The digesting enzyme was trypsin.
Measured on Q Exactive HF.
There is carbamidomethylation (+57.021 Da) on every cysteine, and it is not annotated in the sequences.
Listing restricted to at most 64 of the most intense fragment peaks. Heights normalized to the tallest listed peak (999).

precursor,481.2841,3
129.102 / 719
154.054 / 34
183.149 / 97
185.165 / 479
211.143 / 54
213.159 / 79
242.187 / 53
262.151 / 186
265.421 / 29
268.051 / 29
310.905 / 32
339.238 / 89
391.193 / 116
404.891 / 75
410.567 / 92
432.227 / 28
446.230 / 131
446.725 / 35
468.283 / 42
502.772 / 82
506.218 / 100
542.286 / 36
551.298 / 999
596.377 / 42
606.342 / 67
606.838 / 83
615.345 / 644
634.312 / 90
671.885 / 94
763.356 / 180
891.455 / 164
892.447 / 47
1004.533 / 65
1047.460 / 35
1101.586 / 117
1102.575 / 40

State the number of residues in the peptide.
A total of 12 residues.

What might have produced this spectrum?
VIKPLKEKDESR, probability 0.99

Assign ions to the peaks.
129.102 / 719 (n/a)
154.054 / 34 (n/a)
183.149 / 97 (n/a)
185.165 / 479 (a2)
211.143 / 54 (b4-NH3²⁺)
213.159 / 79 (b2)
242.187 / 53 (IK internal)
262.151 / 186 (y2)
265.421 / 29 (n/a)
268.051 / 29 (n/a)
310.905 / 32 (n/a)
339.238 / 89 (IKP internal)
391.193 / 116 (y3)
404.891 / 75 (n/a)
410.567 / 92 (y10³⁺)
432.227 / 28 (n/a)
446.230 / 131 (y7²⁺)
446.725 / 35 (n/a)
468.283 / 42 (PLKE internal)
502.772 / 82 (y8²⁺)
506.218 / 100 (y4)
542.286 / 36 (y9-H2O²⁺)
551.298 / 999 (y9²⁺)
596.377 / 42 (PLKEK internal)
606.342 / 67 (y10-H2O²⁺)
606.838 / 83 (y10-NH3²⁺)
615.345 / 644 (y10²⁺)
634.312 / 90 (y5)
671.885 / 94 (y11²⁺)
763.356 / 180 (y6)
891.455 / 164 (y7)
892.447 / 47 (n/a)
1004.533 / 65 (y8)
1047.460 / 35 (n/a)
1101.586 / 117 (y9)
1102.575 / 40 (n/a)